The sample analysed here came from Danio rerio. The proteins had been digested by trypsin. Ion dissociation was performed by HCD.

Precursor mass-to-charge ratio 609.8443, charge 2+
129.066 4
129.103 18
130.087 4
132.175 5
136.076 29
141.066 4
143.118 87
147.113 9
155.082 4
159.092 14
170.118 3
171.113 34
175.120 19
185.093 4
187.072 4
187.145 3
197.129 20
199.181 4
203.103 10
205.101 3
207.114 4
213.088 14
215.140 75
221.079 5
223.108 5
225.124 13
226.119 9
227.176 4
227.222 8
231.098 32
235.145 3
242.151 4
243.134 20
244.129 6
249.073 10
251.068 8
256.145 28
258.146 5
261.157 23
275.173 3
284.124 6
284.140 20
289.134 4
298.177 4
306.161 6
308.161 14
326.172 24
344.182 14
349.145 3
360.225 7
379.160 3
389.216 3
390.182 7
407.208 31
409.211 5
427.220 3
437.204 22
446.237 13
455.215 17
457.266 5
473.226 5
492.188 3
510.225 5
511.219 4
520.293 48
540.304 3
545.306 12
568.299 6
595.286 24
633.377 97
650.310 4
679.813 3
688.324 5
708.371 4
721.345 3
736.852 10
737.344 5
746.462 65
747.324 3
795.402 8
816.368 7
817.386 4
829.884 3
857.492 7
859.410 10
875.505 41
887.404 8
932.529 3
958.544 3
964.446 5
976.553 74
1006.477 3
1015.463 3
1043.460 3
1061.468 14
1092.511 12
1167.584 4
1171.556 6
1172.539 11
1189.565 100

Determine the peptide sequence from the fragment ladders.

The precursor's neutral mass is 1217.674 Da, given m/z 609.8443 and charge 2+.

y ladder (C-terminus first), start = water + proton (19.018):
y1 175.120: +156.102 = R
y2 306.161: +131.041 = M
y3 407.208: +101.047 = T
y4 520.293: +113.085 = L/I
y5 633.377: +113.084 = L/I
y6 746.462: +113.085 = L/I
y7 875.505: +129.043 = E
y8 976.553: +101.048 = T
Subtract the last y ion from the whole peptide (MH+): 242.13 = a gap (could be E + L/I, or K + N, in either order)

Series: b; read from: N-terminus; start: a proton (1.007):
b2 243.134: +242.127 = a gap (could be E + L/I, or K + N, in either order)
b3 344.182: +101.048 = T
b4 473.226: +129.044 = E

From these steps alone: {242.127}TELLLTMR. Any L could be I.

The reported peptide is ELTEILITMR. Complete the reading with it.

242.127 = EL (calculated 242.127)
The peptide's calculated mass is 1217.669 Da.

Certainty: confident, 99%
Peak annotations: y1+ at 175.120, IL-CO internal at 199.181, TE-CO internal at 203.103, TE-H2O internal at 213.088, a2+ at 215.140, b2-H2O+ at 225.124, IL internal at 227.176, TE internal at 231.098, b2+ at 243.134, y2-NH3+ at 289.134, y2+ at 306.161, b3-H2O+ at 326.172, b3+ at 344.182, y3-NH3+ at 390.182, y3+ at 407.208, b4-H2O+ at 455.215, LTEI internal at 457.266, b4+ at 473.226, y4+ at 520.293, b5-H2O+ at 568.299, y5+ at 633.377, y6+ at 746.462, y7-H2O+ at 857.492, y7+ at 875.505, y8-H2O+ at 958.544, y8+ at 976.553